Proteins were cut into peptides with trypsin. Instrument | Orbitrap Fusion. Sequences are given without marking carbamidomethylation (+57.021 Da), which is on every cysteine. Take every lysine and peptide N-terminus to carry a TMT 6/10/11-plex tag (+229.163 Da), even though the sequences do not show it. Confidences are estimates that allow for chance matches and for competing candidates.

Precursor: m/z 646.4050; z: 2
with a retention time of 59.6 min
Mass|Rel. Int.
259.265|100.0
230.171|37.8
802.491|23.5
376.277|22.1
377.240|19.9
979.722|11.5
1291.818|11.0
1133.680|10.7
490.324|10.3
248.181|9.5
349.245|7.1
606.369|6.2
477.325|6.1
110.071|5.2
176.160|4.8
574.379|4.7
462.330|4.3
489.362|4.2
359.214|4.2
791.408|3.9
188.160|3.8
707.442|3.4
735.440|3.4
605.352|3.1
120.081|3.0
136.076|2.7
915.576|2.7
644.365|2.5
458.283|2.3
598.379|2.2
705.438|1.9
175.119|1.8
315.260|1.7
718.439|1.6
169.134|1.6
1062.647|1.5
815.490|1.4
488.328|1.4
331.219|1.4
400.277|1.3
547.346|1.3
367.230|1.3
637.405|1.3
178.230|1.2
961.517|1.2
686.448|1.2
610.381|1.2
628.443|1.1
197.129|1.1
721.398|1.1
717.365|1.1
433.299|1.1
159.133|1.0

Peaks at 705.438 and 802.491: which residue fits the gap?
The spacing of 97.053 matches proline (P), whose residue mass is 97.053.

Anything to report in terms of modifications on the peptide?
No modification to report.

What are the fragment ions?
y1 +K 376.277; y2 +T 477.325; y3 +E 606.369; y4 +V 705.438; y5 +P 802.491; y6 +I 915.576; b1 +F 377.240; b2 +I 490.324; b4 +PV 686.448; b5 +E 815.490; a1 349.245; a2 462.330; parent-H2O^2+ 637.405; immonium F 120.081; whole tag 230.171

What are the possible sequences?
FIPVETK
Certainty: very strong
Other candidates: -